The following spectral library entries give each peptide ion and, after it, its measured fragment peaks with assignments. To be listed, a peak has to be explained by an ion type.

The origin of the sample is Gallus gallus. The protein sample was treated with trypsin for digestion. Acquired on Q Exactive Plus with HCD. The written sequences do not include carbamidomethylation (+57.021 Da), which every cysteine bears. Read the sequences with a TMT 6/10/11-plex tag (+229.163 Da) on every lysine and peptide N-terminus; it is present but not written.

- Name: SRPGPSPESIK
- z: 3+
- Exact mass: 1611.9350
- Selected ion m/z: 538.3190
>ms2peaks
112.087:9% (imm(R-NH3))
230.170:97% (tag ion)
237.155:16% (b2++)
277.168:12% (b3-NH3++)
296.125:10% (int SPE-H2O)
305.679:10% (b4-NH3++)
314.134:8% (int SPE)
314.191:18% (b4++)
376.274:100% (y1)
397.720:8% (b6-NH3++)
401.746:32% (y5++)
406.235:44% (b6++)
456.277:31% (b2-NH3)
473.304:24% (b2)
489.358:28% (y2)
519.282:41% (b8++)
532.318:19% (precursor-H2O+++)
562.796:37% (b9++)
570.826:12% (y9++)
576.391:91% (y3)
610.349:61% (b4-NH3)
619.338:15% (b10++)
705.430:33% (y4)
794.437:46% (b6-NH3)
802.487:62% (y5)
889.523:19% (y6)
Estimated probability: 99%

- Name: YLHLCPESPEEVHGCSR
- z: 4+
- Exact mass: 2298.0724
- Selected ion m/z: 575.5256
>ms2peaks
102.055:11% (imm(E))
110.071:100% (imm(H))
112.087:2% (imm(R-NH3))
133.043:10% (imm(C(cam)))
136.076:4% (imm(Y))
157.096:3% (int SP-CO)
158.092:5% (y1-NH3)
175.118:16% (y1)
185.092:4% (int SP)
195.087:3% (int HG)
199.107:15% (int PE-CO)
227.102:27% (int PE)
230.170:27% (tag ion)
245.123:4% (y2-NH3)
258.089:2% (int CP)
262.151:6% (y2)
296.123:9% (int PES-H2O)
308.634:25% (y5++)
314.134:15% (int PES)
322.191:38% (b3++)
356.145:11% (int PEE)
358.165:3% (y6++)
365.237:4% (a1)
378.732:6% (b4++)
387.133:6% (int CPE)
393.232:18% (b1)
422.180:4% (y3)
443.176:4% (int ESPE)
455.214:2% (int PEEV)
458.747:17% (b5++)
461.867:3% (y12+++)
478.321:6% (a2)
479.202:47% (y4)
506.317:54% (b2)
535.733:12% (y9++)
540.227:2% (int PESPE)
571.796:8% (b7++)
579.255:9% (y10++)
606.305:9% (b8-H2O++)
616.258:35% (y5)
643.375:40% (b3)
669.267:3% (int PESPEE)
692.301:2% (y12++)
715.329:11% (y6)
728.350:4% (b10++)
756.460:12% (b4)
792.881:2% (b11++)
844.367:8% (y7)
888.494:4% (a5)
916.482:10% (b5)
955.391:2% (y8-H2O)
973.406:5% (y8)
1070.466:19% (y9)
1157.495:9% (y10)
1286.530:3% (y11)
Estimated probability: 99%

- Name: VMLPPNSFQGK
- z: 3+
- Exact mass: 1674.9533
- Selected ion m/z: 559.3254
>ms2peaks
101.071:6% (imm(Q))
104.053:5% (imm(M))
120.081:52% (imm(F))
183.149:6% (int LP-CO)
211.144:2% (int LP)
212.102:6% (int PN)
230.169:32% (tag ion)
272.666:2% (y3-NH3++)
299.134:3% (int PNS)
301.242:6% (a1)
309.156:8% (int PPN)
329.238:16% (b1)
376.274:34% (y1)
396.187:6% (int PPNS)
433.296:57% (y2)
442.268:2% (b2-H2O)
460.277:47% (b2)
543.341:5% (y3-H2O)
544.326:14% (y3-NH3)
545.369:12% (a3)
561.354:37% (y3)
573.361:100% (b3)
670.410:3% (b4)
708.425:9% (y4)
778.430:2% (y5-NH3)
795.450:6% (y5)
881.503:4% (b6)
950.525:5% (b7-H2O)
968.533:2% (b7)
Estimated probability: 99%

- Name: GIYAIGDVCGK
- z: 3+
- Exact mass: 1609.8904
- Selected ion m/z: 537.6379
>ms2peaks
133.043:16% (imm(C(cam)))
136.075:100% (imm(Y))
230.170:64% (tag ion)
286.139:5% (int IGD)
287.191:8% (b1)
297.166:9% (y3++)
372.282:7% (a2)
376.274:69% (y1)
400.274:24% (b2)
433.296:65% (y2)
563.339:26% (b3)
593.326:64% (y3)
606.381:11% (a4)
634.376:83% (b4)
692.397:5% (y4)
747.455:6% (b5)
864.447:7% (y6)
919.505:49% (b7)
Estimated probability: 99%

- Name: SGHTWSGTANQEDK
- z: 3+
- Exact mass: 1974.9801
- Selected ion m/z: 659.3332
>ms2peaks
110.071:44% (imm(H))
159.091:67% (imm(W))
230.170:81% (tag ion)
256.145:27% (b3++)
306.669:45% (b4++)
376.274:100% (y1)
390.706:19% (b5-H2O++)
399.712:21% (b5++)
434.219:24% (b6-H2O++)
471.731:33% (b7++)
491.300:53% (y2)
511.280:45% (b3)
513.255:84% (b8-H2O++)
606.288:17% (b10-NH3++)
612.333:38% (b4)
620.343:46% (y3)
731.380:30% (y4-NH3)
748.412:30% (y4)
862.440:52% (y5)
1114.540:21% (b9)
Estimated probability: 99%

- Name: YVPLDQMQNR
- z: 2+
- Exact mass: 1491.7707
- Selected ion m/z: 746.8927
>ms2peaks
101.071:6% (imm(Q))
104.053:4% (imm(M))
112.087:5% (imm(R-NH3))
136.075:2% (imm(Y))
158.092:5% (y1-NH3)
175.119:22% (y1)
230.170:61% (tag ion)
244.093:5% (int DQ)
260.106:3% (int QM)
272.135:6% (y2-NH3)
289.161:5% (y2)
326.170:9% (int PLD)
365.238:29% (a1)
393.233:100% (b1)
400.195:3% (y3-NH3)
454.229:6% (int PLDQ)
464.305:21% (a2)
492.301:76% (b2)
501.245:3% (y8++)
548.256:3% (y4)
585.271:4% (int PLDQM)
659.297:9% (y5-NH3)
676.318:75% (y5)
702.434:8% (b4)
737.879:3% (precursor-H2O++)
738.375:7% (precursor-NH3++)
791.344:5% (y6)
817.464:36% (b5)
904.428:5% (y7)
945.519:15% (b6)
984.454:9% (y8-NH3)
1001.481:93% (y8)
1076.559:6% (b7)
1100.552:26% (y9)
Estimated probability: 99%